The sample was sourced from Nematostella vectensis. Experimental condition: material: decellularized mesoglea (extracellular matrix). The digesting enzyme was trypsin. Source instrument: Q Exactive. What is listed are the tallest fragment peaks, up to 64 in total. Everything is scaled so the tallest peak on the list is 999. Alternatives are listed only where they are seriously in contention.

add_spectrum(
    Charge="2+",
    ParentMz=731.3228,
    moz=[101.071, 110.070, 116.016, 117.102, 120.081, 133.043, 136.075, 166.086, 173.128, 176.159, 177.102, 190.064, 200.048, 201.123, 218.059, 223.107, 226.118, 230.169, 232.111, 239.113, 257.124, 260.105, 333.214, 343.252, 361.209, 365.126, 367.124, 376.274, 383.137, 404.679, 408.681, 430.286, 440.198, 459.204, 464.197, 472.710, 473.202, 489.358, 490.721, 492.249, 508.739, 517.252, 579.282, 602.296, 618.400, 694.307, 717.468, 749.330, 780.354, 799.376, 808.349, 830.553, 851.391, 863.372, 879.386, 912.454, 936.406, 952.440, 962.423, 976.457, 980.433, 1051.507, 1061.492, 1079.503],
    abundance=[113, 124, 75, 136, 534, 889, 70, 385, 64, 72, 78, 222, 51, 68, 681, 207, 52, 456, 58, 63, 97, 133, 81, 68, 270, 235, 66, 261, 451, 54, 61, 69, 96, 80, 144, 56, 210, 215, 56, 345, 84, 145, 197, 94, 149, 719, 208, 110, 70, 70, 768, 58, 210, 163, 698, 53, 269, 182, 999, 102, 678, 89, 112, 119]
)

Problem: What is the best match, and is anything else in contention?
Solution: [+229.1629]-MMSDNATVC[+57.0215]GF
Match probability: 99%

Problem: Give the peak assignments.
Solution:
mz,ion
962.423,b7-H2O
133.043,immonium C(cam)
808.349,b5
694.307,b4
879.386,b6
218.059,internal-C[+57.0215]G
980.433,b7
120.081,immonium F
230.169,whole tag
383.137,y3
166.086,y1
492.249,b2
361.209,b1
365.126,y3-H2O
190.064,internal-C[+57.0215]G-CO
851.391,a6
223.107,y2
579.282,b3
952.440,a7
464.197,y4-H2O
260.105,internal-VC[+57.0215]
1079.503,b8
1061.492,b8-H2O
1051.507,a8
333.214,a1
780.354,a5
201.123,internal-TV
173.128,internal-TV-CO
232.111,internal-VC[+57.0215]-CO

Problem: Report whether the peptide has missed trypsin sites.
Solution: None.